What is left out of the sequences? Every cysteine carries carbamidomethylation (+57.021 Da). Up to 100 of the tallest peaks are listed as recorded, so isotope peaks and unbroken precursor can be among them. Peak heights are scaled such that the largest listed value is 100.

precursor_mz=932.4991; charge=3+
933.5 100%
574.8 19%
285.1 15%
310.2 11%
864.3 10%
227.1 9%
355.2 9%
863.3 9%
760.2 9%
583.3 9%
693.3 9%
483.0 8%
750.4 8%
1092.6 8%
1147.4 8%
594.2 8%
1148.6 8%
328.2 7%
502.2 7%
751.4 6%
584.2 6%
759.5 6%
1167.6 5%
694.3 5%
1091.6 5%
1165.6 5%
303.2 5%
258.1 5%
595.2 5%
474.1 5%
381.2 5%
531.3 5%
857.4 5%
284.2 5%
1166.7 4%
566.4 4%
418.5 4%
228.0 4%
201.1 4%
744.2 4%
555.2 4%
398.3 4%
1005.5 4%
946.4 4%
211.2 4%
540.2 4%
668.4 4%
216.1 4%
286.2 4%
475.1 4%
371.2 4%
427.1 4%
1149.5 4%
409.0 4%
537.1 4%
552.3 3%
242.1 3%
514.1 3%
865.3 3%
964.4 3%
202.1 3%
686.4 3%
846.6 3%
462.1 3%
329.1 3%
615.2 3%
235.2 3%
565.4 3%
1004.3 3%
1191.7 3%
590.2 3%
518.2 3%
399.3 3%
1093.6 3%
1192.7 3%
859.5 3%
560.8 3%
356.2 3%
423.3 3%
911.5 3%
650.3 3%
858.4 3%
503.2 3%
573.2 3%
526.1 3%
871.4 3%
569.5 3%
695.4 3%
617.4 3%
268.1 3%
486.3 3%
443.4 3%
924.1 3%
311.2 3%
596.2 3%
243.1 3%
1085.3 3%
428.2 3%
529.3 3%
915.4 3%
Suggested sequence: TLNHQVGITNSIPETVSFLELFHAK, firm, 99%
Molecular formula: C127H199N33O38; Mass error: +3.6 ppm; Bonds covered: 14 of 24; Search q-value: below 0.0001; Protein: ESX secretion system protein YukB (yukB, C0SPA7); Species: Bacillus subtilis; Neutral mass: 2794.475 Da
Peak assignments: 201.1: y2-NH3 | 355.2: y3 | 356.2: y3 iso1 | 483.0: b9++ | 502.2: y4 | 503.2: y4 iso1 | 583.3: b11++ | 594.2: b5 | 615.2: y5 | 693.3: b6 | 750.4: b7 | 759.5: y13++ | 857.4: y7 | 858.4: y7 iso1 | 859.5: y15++ | 863.3: b8 | 964.4: b9 | 1004.3: y8 | 1091.6: y9 | 1147.4: b21++

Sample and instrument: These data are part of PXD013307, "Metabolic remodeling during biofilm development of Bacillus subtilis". The sample comes from Bacillus subtilis subsp. subtilis NCIB 3610 = ATCC 6051 = DSM 10. Experimental condition: strain: NCIB 3610; material: pellicle biofilm cells; time: 32 h. The proteins were cleaved with trypsin. Tandem mass spectra were obtained by HCD. Fragment tolerance: 0.5 m/z.